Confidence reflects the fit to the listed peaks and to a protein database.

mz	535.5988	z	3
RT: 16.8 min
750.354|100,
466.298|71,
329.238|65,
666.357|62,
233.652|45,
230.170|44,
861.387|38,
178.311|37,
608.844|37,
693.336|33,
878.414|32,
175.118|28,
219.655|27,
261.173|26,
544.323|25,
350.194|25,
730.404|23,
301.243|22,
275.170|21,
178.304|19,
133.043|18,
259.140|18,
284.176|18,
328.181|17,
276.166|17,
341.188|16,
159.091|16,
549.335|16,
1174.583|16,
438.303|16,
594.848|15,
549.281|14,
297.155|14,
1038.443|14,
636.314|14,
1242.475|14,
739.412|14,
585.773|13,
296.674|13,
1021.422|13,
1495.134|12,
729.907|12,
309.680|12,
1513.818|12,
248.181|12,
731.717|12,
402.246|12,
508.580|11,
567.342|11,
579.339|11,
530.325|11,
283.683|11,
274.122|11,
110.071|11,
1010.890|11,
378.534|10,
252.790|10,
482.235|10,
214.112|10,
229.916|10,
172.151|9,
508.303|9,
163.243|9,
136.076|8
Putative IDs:
* [TMT6plex]-VHTC[Carbamidomethyl]QGGSC[Carbamidomethyl]ITR (prob. 99%)
Modified residues: a TMT 6/10/11-plex tag on the N-terminus, carbamidomethylation on C4 and carbamidomethylation on C9
Calculated mass: 1603.7762 Da
Error: -1.0 ppm
Intensity explained: 51%
Cleavages seen: 10 of 11
Source protein: Chloride channel accessory 4B (Clca4b, Q3UW98)
Position in protein: 199-210
Interpreted peaks:
- 750.354: y7
- 466.298: b2
- 329.238: b1
- 233.652: b2^2
- 230.170: cleaved tag
- 861.387: y8-NH3
- 693.336: y6
- 878.414: y8
- 175.118: y1
- 301.243: a1
- 275.170: b3-H2O^2
- 133.043: Imm-C(cam)
- 259.140: y2-NH3
- 284.176: b3^2
- 276.166: y2
- 549.335: b3-H2O
- 438.303: a2
- 549.281: y4
- 1038.443: y9
- 636.314: y5
- 1021.422: y9-NH3
- 567.342: b3
- 274.122: int. C[Carbamidomethyl]I
- 110.071: Imm-H

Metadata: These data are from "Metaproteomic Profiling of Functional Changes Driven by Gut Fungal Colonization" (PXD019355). The sample under study is from Mus musculus. Sample details: material: jejunal tissue. Digested with trypsin. Setup: Orbitrap Fusion Lumos, HCD.